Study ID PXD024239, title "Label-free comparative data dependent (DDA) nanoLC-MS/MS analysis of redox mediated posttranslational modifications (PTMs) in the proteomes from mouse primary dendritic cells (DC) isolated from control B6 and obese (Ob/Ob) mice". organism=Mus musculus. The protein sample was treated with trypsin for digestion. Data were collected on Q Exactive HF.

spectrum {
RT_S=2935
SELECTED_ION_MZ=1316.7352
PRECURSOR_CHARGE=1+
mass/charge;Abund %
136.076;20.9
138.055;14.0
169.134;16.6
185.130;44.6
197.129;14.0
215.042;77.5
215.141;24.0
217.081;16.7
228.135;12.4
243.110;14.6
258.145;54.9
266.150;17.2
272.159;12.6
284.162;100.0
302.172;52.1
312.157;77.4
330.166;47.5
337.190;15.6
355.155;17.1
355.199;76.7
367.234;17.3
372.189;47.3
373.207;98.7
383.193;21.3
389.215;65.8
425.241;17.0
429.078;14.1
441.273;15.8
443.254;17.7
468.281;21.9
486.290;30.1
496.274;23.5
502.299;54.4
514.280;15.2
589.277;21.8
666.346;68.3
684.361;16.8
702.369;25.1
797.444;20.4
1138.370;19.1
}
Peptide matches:
  TSIAIDTIINQK - 0.90
Modifications: none
Monoisotopic mass: 1315.7347 Da
Precursor error: -5.2 ppm
Bond coverage: 6 of 11
From protein: ATP synthase F(1) complex subunit alpha, mitochondrial (Atp5f1a, Q03265)
Protein's organism: Mus musculus
Order not fixed by the main ion series: T1-I3, D6-T7, N10-K12
Identified fragments: b(4) at 373.207, internal IDT-H2O at 312.157, y(3) at 389.215, y(4) at 502.299, b(3) at 302.172, internal IDT at 330.166, b(5) at 486.290, b(7) at 702.369, b(8)-H2O at 797.444, internal IDTI at 443.254, b(7)-H2O at 684.361, internal SIA at 272.159